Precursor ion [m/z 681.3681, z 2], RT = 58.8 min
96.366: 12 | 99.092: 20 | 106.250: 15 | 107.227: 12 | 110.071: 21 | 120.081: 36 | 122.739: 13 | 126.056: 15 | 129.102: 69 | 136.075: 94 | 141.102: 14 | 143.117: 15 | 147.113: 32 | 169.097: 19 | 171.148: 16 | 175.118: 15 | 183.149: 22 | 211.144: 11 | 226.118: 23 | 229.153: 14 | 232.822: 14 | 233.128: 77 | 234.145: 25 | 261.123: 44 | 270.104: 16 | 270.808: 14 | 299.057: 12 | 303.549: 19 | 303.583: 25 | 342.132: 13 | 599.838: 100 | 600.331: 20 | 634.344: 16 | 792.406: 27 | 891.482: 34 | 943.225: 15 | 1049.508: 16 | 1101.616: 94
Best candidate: YPPIVASLTADSK, probability 0.99
Elemental formula: C62H100N14O20
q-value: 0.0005
From protein: Large ribosomal subunit protein mL65 (MRPS30, P82924)
Residues the ladder does not order: P3-I4, A6-S7, L8-D11
Peak annotations:
147.113  y1
234.145  y2
634.344  y6
792.406  y8
891.482  y9
1101.616  y11
599.838  y12^2
261.123  b2
129.102  y1-H2O
233.128  a2
183.149  internal-PI-CO
211.144  internal-PI
136.075  imm(Y)

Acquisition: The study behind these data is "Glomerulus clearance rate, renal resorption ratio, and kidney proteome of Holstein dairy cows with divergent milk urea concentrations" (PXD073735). Sample: Bos taurus. The study asks why Holstein dairy cows with high milk urea concentrations have lower renal clearance of urea, uric acid and creatinine. It compares renal clearance and the kidney cortex and medulla proteome of 9 high-milk-urea cows with 9 low-milk-urea cows kept on the same diet. The sample: strain: German Holstein; material: kidney cortex and medulla; medium: total mixed ration, 15% crude protein. Peptides were produced with trypsin as the protease. Measurements were performed with Q Exactive HF as the instrument.